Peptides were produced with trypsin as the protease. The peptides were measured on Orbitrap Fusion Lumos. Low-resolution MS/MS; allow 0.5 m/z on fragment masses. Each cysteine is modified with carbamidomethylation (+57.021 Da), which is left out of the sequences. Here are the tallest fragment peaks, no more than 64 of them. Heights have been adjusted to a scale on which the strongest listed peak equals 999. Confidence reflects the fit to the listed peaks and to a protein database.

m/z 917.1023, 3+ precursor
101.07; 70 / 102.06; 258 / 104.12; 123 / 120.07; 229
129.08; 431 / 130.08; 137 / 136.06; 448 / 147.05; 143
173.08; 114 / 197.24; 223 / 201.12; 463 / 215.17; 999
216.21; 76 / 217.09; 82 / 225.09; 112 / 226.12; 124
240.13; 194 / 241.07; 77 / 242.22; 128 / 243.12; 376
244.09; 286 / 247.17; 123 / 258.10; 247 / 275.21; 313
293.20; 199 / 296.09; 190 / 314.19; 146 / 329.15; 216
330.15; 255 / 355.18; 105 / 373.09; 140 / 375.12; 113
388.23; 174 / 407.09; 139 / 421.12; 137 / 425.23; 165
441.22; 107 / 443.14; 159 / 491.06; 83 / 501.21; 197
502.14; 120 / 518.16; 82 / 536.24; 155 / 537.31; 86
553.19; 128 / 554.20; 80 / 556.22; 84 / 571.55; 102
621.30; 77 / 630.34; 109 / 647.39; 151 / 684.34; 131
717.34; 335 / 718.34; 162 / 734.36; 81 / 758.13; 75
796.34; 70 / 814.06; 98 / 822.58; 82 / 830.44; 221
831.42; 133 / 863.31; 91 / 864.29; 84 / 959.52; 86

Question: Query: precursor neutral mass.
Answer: Using (m/z − 1.00728) × 3, the mass is 2748.285 Da.

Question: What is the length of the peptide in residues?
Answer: The peptide is 22 residues long.

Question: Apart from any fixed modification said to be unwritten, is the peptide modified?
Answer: No, there is none to report.

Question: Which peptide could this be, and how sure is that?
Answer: ELAEQYENEMFDYEQLSELLKK
Confidence in the match: firm

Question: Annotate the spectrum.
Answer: 102.06 a(1)+; 104.12 imm M; 120.07 imm F; 129.08 y(1)-H2O+; 136.06 imm Y; 147.05 y(1)+; 215.17 a(2)+; 225.09 b(2)-H2O+; 243.12 b(2)+; 258.10 y(2)-NH3+; 275.21 y(2)+; 296.09 b(3)-H2O+; 314.19 b(3)+; 388.23 y(3)+; 443.14 b(4)+; 501.21 y(4)+; 553.19 b(5)-H2O+; 630.34 y(5)+; 717.34 y(6)+; 718.34 y(6)+ iso1; 734.36 b(6)+; 822.58 y(13)++; 830.44 y(7)+; 831.42 y(7)+ iso1; 863.31 b(7)+